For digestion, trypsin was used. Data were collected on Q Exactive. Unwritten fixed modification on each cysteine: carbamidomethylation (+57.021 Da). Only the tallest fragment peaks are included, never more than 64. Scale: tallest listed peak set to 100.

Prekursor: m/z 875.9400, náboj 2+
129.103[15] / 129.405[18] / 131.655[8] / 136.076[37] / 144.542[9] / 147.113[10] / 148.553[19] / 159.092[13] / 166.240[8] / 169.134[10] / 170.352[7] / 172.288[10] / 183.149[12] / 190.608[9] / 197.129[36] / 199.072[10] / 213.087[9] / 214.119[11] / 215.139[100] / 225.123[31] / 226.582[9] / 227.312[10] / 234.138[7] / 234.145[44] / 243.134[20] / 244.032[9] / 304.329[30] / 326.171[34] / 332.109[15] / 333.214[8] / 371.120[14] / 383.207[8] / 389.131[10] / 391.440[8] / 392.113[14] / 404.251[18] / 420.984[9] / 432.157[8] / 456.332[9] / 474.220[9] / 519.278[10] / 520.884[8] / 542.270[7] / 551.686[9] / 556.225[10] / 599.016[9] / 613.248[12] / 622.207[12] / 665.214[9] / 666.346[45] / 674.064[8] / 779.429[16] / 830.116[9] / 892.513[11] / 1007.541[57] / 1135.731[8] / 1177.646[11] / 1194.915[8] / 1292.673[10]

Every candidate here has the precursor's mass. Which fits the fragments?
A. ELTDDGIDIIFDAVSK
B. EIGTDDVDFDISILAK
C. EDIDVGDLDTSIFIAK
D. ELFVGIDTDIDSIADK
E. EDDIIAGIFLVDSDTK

Choice A (ELTDDGIDIIFDAVSK). The number of matched b and y ions is 12 for A, 2 for B, 1 for C, 2 for D and 2 for E.

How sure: 0.99
Peak assignments:
y1-H2O: 129.103
y1: 147.113
a2: 215.139
b2-H2O: 225.123
y2: 234.145
b2: 243.134
b3-H2O: 326.171
int. TDD: 332.109
y3: 333.214
int. TDDG: 389.131
y4: 404.251
y5: 519.278
b5-H2O: 556.225
b6-H2O: 613.248
y6: 666.346
y7: 779.429
y8: 892.513
y9: 1007.541
y11: 1177.646
y12: 1292.673